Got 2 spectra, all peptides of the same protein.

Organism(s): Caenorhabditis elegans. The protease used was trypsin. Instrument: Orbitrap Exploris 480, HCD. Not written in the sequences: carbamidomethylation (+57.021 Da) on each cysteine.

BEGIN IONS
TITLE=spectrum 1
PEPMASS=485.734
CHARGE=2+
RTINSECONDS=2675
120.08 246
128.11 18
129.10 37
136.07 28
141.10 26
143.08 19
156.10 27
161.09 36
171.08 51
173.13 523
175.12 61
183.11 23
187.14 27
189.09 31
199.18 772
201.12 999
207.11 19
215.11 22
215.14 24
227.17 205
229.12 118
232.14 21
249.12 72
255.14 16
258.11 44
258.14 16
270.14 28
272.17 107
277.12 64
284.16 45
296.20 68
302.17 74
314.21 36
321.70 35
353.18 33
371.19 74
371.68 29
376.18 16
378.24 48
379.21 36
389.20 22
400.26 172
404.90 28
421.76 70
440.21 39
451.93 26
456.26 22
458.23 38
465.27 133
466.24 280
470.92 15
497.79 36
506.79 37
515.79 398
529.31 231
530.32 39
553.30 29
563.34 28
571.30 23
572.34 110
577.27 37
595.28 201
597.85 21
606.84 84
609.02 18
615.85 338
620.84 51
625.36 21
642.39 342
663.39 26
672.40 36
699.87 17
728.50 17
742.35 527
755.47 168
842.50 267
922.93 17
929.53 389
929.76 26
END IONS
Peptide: DIFESFGR - very strong
Annotated peaks: 120.08 is imm F | 175.12 is y1+ | 201.12 is a2+ | 215.11 is y2-NH3+ | 229.12 is b2+ | 232.14 is y2+ | 371.68 is y6++ | 376.18 is b3+ | 379.21 is y3+ | 466.24 is y4+ | 577.27 is y5-H2O+ | 595.28 is y5+ | 742.35 is y6+

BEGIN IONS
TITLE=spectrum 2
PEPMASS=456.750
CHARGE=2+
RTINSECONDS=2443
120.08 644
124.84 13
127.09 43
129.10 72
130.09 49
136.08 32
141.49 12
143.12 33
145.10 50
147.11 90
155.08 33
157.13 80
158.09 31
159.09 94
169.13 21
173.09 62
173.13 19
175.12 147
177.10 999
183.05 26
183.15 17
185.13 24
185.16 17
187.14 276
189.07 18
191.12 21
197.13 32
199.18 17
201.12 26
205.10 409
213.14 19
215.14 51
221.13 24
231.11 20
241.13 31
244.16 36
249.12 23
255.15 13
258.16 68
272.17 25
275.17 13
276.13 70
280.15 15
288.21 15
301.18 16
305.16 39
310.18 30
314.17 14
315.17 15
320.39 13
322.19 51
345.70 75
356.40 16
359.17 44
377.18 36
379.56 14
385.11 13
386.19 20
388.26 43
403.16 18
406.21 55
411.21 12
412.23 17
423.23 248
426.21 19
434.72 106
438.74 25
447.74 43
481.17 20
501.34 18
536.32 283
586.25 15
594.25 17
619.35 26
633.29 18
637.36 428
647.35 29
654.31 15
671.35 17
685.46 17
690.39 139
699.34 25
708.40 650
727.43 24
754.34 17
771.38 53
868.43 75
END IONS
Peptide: GFATITFR - very strong
Annotated peaks: 120.08 is imm F | 145.10 is int AT-CO | 155.08 is int AT-H2O | 158.09 is y1-NH3+ | 173.09 is int AT | 175.12 is y1+ | 177.10 is a2+ | 187.14 is int TI-CO | 197.13 is int TI-H2O | 205.10 is b2+ | 215.14 is int TI | 221.13 is int TF-CO | 231.11 is int TF-H2O | 249.12 is int TF | 276.13 is b3+ | 305.16 is y2-NH3+ | 310.18 is y5-H2O++ | 322.19 is y2+ | 345.70 is y6-H2O++ | 359.17 is b4-H2O+ | 377.18 is b4+ | 406.21 is y3-NH3+ | 423.23 is y3+ | 447.74 is prec-H2O++ | 536.32 is y4+ | 619.35 is y5-H2O+ | 637.36 is y5+ | 690.39 is y6-H2O+ | 708.40 is y6+

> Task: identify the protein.
RRM domain-containing protein (rbm-39, Q9N368).

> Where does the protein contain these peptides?
DIFESFGR (290-297), GFATITFR (313-320).

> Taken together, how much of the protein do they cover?
Covered residues: 16/580 (3%).